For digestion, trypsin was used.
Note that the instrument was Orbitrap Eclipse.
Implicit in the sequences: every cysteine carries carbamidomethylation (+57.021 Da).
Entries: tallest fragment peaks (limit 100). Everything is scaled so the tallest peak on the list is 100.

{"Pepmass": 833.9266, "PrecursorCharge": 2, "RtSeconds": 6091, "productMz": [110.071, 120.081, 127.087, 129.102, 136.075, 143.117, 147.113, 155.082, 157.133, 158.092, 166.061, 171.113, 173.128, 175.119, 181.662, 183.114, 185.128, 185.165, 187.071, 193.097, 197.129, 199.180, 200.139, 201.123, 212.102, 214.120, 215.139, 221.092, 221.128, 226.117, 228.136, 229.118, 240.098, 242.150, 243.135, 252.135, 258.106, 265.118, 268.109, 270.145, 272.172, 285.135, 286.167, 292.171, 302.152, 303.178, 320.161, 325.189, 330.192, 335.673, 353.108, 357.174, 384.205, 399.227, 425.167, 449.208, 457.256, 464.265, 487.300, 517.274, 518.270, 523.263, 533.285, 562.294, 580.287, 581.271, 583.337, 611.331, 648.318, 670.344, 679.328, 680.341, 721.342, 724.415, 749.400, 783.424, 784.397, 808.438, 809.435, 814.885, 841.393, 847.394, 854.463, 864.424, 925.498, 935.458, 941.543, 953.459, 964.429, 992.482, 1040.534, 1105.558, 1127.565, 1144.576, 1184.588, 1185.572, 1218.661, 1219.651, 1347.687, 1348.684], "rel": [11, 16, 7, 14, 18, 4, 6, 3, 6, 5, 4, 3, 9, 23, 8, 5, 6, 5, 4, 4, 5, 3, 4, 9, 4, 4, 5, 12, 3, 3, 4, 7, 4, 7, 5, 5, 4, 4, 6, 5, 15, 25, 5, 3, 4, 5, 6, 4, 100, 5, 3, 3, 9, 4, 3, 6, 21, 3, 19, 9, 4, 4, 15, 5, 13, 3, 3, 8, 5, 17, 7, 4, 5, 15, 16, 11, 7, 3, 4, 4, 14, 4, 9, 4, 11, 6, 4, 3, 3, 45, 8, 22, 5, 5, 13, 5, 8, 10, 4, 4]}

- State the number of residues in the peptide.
  Peptide length = 15 residues.

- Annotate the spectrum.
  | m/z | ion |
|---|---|
| 175.119 | y1 |
| 303.178 | y2 |
| 487.300 | y4 |
| 749.400 | y6 |
| 864.424 | y7 |
| 935.458 | y8 |
| 992.482 | y9 |
| 1105.558 | y10 |
| 1218.661 | y11 |
| 1347.687 | y12 |
| 221.092 | b2 |
| 320.161 | b3 |
| 449.208 | b4 |
| 562.294 | b5 |
| 158.092 | y1-NH3 |
| 847.394 | y7-NH3 |
| 302.152 | b3-H2O |
| 193.097 | a2 |
| 292.171 | a3 |
| 242.150 | internal IGA |
| 399.227 | internal GVEL |
| 120.081 | immonium F |
| 136.075 | immonium Y |
| 1348.684 | y12 M+1 |

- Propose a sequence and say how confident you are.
  YGVELIGADFDAIQR
Match confidence: confident, 99%